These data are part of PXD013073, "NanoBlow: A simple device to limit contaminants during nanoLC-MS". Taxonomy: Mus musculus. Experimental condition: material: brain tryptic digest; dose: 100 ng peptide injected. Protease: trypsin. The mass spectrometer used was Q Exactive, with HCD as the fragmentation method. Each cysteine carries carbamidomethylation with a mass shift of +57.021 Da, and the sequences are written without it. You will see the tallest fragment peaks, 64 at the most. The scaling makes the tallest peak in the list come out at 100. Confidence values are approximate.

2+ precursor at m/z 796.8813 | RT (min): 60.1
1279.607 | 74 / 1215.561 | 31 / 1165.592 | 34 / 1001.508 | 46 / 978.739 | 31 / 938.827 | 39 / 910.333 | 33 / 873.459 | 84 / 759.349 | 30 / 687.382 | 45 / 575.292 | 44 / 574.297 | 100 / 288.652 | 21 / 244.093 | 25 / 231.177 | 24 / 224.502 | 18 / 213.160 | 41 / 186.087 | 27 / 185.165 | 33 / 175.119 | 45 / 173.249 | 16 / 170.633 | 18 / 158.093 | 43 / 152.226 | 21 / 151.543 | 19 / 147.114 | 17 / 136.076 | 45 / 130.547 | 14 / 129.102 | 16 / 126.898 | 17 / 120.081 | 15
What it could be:
1) NAQDYQWIGLNDR (0.99)
Monoisotopic mass: 1591.7379 Da; Precursor mass error: +6.4 ppm; Matched intensity: 50%; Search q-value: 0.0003; Measured neutral mass: 1591.748 Da; Order not fixed by the main ion series: N1-A2, D4-Y5, G9-D12
Peak annotations:
574.297,y5
873.459,y7
1279.607,y10
1001.508,y8
687.382,y6
175.119,y1
136.076,imm Y
158.093,a2
186.087,b2
244.093,internal QD